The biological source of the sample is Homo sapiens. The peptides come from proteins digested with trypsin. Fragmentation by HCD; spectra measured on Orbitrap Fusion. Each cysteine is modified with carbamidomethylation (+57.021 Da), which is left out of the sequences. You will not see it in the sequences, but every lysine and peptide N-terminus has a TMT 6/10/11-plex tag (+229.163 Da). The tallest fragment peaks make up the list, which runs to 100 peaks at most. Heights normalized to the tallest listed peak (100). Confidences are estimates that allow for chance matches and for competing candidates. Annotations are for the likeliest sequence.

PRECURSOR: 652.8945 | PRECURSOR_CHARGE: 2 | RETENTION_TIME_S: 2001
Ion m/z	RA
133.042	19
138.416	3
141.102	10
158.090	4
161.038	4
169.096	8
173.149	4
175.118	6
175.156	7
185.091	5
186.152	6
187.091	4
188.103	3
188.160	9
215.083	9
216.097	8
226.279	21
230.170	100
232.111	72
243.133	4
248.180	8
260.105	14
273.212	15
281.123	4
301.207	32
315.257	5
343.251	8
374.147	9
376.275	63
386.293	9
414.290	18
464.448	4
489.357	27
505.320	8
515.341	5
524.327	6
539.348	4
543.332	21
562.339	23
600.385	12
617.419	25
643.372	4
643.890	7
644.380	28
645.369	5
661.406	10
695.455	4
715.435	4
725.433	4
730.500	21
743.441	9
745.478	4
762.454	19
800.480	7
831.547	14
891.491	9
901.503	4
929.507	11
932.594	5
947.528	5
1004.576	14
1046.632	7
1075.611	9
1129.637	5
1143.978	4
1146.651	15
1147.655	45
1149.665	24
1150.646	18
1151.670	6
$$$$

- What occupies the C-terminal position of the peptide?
  That is lysine (K).

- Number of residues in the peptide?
  Peptide length = 8 residues.

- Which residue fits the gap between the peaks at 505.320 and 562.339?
  A residue mass of 57.021, that of glycine (G), matches the observed gap of 57.019.

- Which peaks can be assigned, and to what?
  y1 376.28
y2 505.32
y3 562.34
y4 661.41
y5 762.45
y6 891.49
y7 1004.58
b1 301.21
b2 414.29
b3 543.33
b4 644.38
b5 743.44
b7 929.51
b5-H2O 725.43
a1 273.21
a2 386.29
a3 515.34
parent-H2O++ 643.89
intact tag 230.17

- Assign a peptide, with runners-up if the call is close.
  ALETVGEK
Confidence in the match: secure

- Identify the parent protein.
  Serine/threonine-protein kinase SMG1 (SMG1, Q96Q15), residues 259 to 266.

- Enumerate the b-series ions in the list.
  b1, b2, b3, b4, b5 and b7.

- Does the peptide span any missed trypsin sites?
  It has none.